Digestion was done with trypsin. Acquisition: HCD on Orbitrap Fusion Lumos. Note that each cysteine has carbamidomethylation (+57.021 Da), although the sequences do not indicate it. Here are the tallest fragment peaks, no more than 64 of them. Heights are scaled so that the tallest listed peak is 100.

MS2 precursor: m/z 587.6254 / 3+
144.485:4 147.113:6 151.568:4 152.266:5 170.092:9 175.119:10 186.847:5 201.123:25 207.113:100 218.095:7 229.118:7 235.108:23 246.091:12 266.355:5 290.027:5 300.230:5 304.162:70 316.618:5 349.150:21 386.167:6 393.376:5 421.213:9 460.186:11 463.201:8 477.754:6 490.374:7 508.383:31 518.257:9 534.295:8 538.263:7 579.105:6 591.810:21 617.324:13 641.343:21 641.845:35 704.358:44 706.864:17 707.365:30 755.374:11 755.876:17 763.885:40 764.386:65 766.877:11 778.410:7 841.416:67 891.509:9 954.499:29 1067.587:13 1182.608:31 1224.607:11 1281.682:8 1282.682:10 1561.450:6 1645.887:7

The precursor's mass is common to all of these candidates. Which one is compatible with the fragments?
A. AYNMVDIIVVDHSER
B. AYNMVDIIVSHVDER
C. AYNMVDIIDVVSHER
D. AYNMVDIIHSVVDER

(D)

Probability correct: 99%
Ions assigned: y1+ (175.119), y2+ (304.162), y4+ (518.257), y5+ (617.324), y6+ (704.358), y7+ (841.416), y7++ (421.213), y8+ (954.499), y8++ (477.754), y9+ (1067.587), y9++ (534.295), y10+ (1182.608), y10++ (591.810), y11+ (1281.682), y11++ (641.343), y12++ (706.864), y13++ (763.885), b2+ (235.108), b3+ (349.150), y13-NH3++ (755.374), a2+ (207.113), int. DI-CO (201.123), int. NM-CO (218.095), int. DI (229.118), int. NM (246.091), int. NMVD (460.186), y13-NH3++ isotope (755.876), y13++ isotope (764.386), y11+ isotope (1282.682)